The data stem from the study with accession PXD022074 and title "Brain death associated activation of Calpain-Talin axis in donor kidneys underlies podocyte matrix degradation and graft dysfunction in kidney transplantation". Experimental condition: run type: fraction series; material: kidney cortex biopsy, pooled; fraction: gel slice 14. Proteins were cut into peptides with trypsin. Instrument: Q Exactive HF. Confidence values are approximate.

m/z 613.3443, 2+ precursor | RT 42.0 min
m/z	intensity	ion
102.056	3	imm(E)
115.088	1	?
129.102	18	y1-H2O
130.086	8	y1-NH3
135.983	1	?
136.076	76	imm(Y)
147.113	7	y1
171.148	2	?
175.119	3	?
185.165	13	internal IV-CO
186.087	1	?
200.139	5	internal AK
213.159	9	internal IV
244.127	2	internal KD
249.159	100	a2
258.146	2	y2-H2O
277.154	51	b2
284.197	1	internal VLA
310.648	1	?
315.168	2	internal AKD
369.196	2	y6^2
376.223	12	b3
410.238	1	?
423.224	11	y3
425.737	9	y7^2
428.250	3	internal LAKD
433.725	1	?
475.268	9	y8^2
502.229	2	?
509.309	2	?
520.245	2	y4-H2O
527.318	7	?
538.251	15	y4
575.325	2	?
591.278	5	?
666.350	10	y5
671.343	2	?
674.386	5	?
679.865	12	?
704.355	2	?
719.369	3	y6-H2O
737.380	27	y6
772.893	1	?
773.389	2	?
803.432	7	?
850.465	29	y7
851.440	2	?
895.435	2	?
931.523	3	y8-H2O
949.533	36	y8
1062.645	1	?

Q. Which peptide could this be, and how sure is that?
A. YIVLAKDFEK (0.99)